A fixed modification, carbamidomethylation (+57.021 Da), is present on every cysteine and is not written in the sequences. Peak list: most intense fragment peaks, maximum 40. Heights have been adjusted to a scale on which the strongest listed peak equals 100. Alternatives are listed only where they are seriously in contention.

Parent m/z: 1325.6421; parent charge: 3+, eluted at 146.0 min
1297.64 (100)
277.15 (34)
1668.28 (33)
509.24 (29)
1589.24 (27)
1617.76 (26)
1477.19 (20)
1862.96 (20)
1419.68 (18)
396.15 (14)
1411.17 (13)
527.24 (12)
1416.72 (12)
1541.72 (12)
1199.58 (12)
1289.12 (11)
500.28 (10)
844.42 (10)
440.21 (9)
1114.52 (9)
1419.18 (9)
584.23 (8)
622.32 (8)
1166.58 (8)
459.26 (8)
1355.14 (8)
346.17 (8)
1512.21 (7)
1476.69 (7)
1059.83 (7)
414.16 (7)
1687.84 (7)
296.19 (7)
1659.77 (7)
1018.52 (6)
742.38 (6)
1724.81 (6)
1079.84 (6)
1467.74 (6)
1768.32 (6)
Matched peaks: y(4)+ = 500.28, y(6)+ +NQ = 742.38, y(8)+ +YL = 1018.52, y(12)+ = 1416.72, y(14)+ +RD = 1687.84, y(14)++ = 844.42, y(18)++ = 1114.52, y(20)++ +GL = 1199.58, y(22)++ +PV = 1297.64, y(23)++ +D = 1355.14, y(24)++ +Q = 1419.18, y(25)++ +D = 1476.69, y(26)++ +A = 1512.21, y(28)++ +PG = 1589.24, y(29)++ +G = 1617.76, y(30)++ +T = 1668.28, y(31)++ +I = 1724.81, y(32)++ +S = 1768.32, b(2)+ +IY = 277.15, b(3)+ +Y = 440.21, b(4)+ +S = 527.24, y(22)-NH3++ = 1289.12, y(30)-NH3++ = 1659.77, b(4)-H2O+ = 509.24, b(5)-H2O+ = 622.32, int(YYS-H2O) = 396.15, int(YYS) = 414.16, int(PGADQD) = 584.23, y(24)++ isotope = 1419.68, y(25)++ isotope = 1477.19
Peptide call: IYYSITGPGADQDPVGLFFMDRDNGNLYLNQPLDR - 99%
Formula: C178H264N46O56S | Calculated monoisotopic mass: 3973.8945 Da | Intensity explained: 84% | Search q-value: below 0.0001 | From protein: Cadherin-1 (CDH1, A0A0E3DBY0) | Residues: 212-246 | Protein's organism: Sparus aurata | Residues the ladder does not order: I1-Y2, P8-G9, P14-V15, G16-L17, F18-D21, R22-D23, N24-L27, Y28-L29, N30-Q31, P32-R35

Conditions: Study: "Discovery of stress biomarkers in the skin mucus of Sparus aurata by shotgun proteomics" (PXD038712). Species of origin: Sparus aurata. Skin mucus diluted, solubilised with DTT/EDTA buffer, cleaned up with a 2D clean-up kit, SP3 preparation, trypsin/LysC digestion; nanoLC C18 (50 cm) on Q Exactive, positive DDA top-10 HCD. Experimental condition: material: skin mucus; treatment: hypoxia. The enzyme used for digestion was trypsin. Mass spectrometer: Q Exactive.